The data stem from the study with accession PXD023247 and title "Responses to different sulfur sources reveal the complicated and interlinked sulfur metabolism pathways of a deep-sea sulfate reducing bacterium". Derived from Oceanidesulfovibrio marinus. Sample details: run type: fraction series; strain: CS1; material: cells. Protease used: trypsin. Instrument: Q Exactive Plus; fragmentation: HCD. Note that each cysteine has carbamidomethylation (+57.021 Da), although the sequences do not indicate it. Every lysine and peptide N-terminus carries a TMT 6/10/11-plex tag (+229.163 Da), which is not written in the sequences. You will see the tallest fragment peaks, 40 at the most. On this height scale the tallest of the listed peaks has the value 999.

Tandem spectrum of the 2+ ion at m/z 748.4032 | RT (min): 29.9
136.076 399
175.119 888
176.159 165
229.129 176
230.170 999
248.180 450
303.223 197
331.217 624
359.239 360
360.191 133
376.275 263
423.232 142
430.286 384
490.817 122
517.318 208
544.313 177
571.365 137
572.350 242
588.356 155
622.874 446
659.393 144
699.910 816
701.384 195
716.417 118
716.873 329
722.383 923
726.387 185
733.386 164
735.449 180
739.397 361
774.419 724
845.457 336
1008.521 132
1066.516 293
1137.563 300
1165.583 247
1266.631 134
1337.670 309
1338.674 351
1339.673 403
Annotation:
175.119  y1 +R
359.239  y3 +LA
722.383  y6 +AYE
1066.516  y10
1165.583  y11 +V
331.217  b1 +T
430.286  b2 +V
517.318  b3 +S
588.356  b4 +A
659.393  b5 +A
774.419  b6 +D
845.457  b7 +A
1008.521  b8 +Y
1137.563  b9 +E
229.129  y2-NH3
303.223  a1
739.397  parent-H2O++
136.076  imm(Y)
230.170  intact tag
Best hit: TVSAADAYELAR (firm, 99%)
Mods: only the fixed ones
Mass error: +2.5 ppm
Bond coverage: 10 of 11
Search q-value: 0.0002
Order not fixed by the main ion series: L10-A11